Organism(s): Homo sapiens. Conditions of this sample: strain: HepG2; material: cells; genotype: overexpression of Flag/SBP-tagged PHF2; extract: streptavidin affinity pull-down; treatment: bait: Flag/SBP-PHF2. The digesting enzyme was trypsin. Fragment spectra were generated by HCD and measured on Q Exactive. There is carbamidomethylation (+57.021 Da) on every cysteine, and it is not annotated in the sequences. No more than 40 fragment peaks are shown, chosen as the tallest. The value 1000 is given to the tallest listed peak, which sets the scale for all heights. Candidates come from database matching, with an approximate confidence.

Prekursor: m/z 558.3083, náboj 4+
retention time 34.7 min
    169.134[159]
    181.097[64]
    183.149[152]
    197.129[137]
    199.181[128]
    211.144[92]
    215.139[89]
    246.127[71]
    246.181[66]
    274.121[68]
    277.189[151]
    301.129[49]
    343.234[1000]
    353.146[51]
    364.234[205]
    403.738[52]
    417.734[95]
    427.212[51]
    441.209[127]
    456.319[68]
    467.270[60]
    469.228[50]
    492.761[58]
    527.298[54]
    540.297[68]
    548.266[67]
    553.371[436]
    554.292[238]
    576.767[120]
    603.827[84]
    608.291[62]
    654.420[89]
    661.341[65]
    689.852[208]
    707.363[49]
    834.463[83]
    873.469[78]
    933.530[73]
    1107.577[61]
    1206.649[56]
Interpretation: no peptide assigned
Neutral mass: 2229.204 Da